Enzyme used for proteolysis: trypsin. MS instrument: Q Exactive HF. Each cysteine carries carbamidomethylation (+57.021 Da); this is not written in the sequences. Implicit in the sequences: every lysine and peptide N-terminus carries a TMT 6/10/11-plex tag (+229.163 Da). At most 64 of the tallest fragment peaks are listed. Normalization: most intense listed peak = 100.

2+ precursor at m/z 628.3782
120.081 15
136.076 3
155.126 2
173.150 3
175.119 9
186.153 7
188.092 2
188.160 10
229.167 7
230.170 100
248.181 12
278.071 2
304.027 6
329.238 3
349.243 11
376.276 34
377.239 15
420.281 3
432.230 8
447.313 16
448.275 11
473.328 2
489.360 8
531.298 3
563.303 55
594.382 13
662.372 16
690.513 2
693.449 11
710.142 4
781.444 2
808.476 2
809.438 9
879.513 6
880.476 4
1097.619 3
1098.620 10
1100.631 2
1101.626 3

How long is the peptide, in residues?
Number of residues: 7.

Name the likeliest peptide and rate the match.
* FADVFAK	99%

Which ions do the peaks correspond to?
[(376.276, "y1"), (447.313, "y2"), (594.382, "y3"), (693.449, "y4"), (808.476, "y5"), (879.513, "y6"), (377.239, "b1"), (448.275, "b2"), (563.303, "b3"), (662.372, "b4"), (809.438, "b5"), (880.476, "b6"), (349.243, "a1"), (420.281, "a2"), (781.444, "a5"), (120.081, "imm(F)"), (230.170, "whole tag")]

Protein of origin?
Alpha-methylacyl-CoA racemase (Amacr, O09174), residues 270 to 276.